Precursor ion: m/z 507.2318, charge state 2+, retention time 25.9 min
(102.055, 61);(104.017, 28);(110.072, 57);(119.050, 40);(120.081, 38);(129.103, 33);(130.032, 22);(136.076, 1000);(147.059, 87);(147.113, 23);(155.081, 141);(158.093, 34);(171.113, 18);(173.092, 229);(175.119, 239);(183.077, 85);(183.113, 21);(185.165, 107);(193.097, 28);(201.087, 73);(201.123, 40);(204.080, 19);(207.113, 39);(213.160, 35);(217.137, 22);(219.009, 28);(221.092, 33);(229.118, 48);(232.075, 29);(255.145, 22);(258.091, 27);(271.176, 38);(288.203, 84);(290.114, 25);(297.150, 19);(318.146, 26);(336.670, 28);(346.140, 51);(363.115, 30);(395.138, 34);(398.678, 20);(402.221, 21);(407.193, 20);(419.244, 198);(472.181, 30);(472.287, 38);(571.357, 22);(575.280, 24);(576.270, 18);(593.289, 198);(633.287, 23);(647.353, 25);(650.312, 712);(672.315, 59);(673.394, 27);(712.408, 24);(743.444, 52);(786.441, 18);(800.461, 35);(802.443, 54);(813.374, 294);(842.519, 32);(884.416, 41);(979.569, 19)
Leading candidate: EAYGC[Propionamide]MLR
Estimated confidence: 99%
Mods: propionamide on C5
Molecular formula: C42H68N12O13S2
Precursor mass error: +2.0 ppm
Share of listed intensity explained: 72%
Cleavages seen: 7 of 7
Precursor neutral mass: 1012.449 Da
Peaks accounted for:
(102.055, 61) = a1;(104.017, 28) = unassigned;(110.072, 57) = unassigned;(119.050, 40) = unassigned;(120.081, 38) = unassigned;(129.103, 33) = unassigned;(130.032, 22) = unassigned;(136.076, 1000) = immonium Y;(147.059, 87) = unassigned;(147.113, 23) = unassigned;(155.081, 141) = unassigned;(158.093, 34) = y1-NH3;(171.113, 18) = unassigned;(173.092, 229) = a2;(175.119, 239) = y1;(183.077, 85) = b2-H2O;(183.113, 21) = unassigned;(185.165, 107) = unassigned;(193.097, 28) = int(YG-CO);(201.087, 73) = b2;(201.123, 40) = unassigned;(204.080, 19) = int(GC[Propionamide]-CO);(207.113, 39) = unassigned;(213.160, 35) = unassigned;(217.137, 22) = unassigned;(219.009, 28) = unassigned;(221.092, 33) = int(YG);(229.118, 48) = unassigned;(232.075, 29) = int(GC[Propionamide]);(255.145, 22) = unassigned;(258.091, 27) = unassigned;(271.176, 38) = y2-NH3;(288.203, 84) = y2;(290.114, 25) = unassigned;(297.150, 19) = y4++;(318.146, 26) = unassigned;(336.670, 28) = unassigned;(346.140, 51) = b3-H2O;(363.115, 30) = int(GC[Propionamide]M);(395.138, 34) = int(YGC[Propionamide]);(398.678, 20) = y6-NH3++;(402.221, 21) = y3-NH3;(407.193, 20) = y6++;(419.244, 198) = y3;(472.181, 30) = unassigned;(472.287, 38) = unassigned;(571.357, 22) = unassigned;(575.280, 24) = y4-H2O;(576.270, 18) = y4-NH3;(593.289, 198) = y4;(633.287, 23) = y5-NH3;(647.353, 25) = unassigned;(650.312, 712) = y5;(672.315, 59) = unassigned;(673.394, 27) = unassigned;(712.408, 24) = unassigned;(743.444, 52) = unassigned;(786.441, 18) = unassigned;(800.461, 35) = unassigned;(802.443, 54) = unassigned;(813.374, 294) = y6;(842.519, 32) = unassigned;(884.416, 41) = y7;(979.569, 19) = unassigned

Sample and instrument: The digesting enzyme was trypsin. MS used: Q Exactive.